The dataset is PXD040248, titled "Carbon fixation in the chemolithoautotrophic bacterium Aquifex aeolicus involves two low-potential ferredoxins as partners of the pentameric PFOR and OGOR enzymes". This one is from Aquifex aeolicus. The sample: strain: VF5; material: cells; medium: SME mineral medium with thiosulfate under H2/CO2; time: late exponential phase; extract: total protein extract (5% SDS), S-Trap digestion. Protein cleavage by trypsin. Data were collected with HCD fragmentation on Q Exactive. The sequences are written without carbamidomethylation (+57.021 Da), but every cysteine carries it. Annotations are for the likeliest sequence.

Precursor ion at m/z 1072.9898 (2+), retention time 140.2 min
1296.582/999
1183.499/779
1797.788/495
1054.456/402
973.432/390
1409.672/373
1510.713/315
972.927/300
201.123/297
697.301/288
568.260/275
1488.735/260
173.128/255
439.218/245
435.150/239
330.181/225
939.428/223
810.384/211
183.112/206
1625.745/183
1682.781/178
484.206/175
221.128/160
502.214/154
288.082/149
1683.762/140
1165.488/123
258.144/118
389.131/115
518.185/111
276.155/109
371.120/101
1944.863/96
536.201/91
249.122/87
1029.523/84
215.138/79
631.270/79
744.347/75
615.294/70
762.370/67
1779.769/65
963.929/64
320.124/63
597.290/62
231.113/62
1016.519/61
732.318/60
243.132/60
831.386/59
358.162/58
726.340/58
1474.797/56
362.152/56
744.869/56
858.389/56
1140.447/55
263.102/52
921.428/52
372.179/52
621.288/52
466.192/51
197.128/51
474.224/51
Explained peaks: 276.16 y2; 439.22 y3; 568.26 y4; 697.30 y5; 810.38 y6; 939.43 y7; 1054.46 y8; 1183.50 y9; 1296.58 y10; 1409.67 y11; 1510.71 y12; 1625.75 y13; 1797.79 y15; 1944.86 y16; 972.93 y16 2+; 201.12 b2; 258.14 y2-H2O; 921.43 y7-H2O; 1165.49 y9-H2O; 1779.77 y15-H2O; 963.93 y16-H2O 2+; 183.11 b2-H2O; 330.18 b3-H2O; 831.39 b8-H2O; 173.13 a2; 197.13 internal-TL-H2O; 215.14 internal-TL; 221.13 internal-TF-CO; 231.11 internal-TF-H2O; 243.13 internal-LE; 249.12 internal-TF; 263.10 internal-FN(deam); 288.08 internal-N(deam)GD; 320.12 internal-FN(deam)G; 358.16 internal-LED; 389.13 internal-N(deam)GDT; 435.15 internal-FN(deam)GD; 973.43 y16 2+ 13C
Leading candidate: VTFN(deam)GDTLLEDELEEYEK (prob. 0.98)
PTMs: deamidation on N4
Calculated mass: 2143.9685 Da
Error: -1.6 ppm
Share of listed intensity explained: 78%
Bond coverage: 14 of 17
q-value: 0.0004
Protein: Phosphoribosylformylglycinamidine synthase subunit PurL (purL, O67691)
Protein positions: 715-732
Organism: Aquifex aeolicus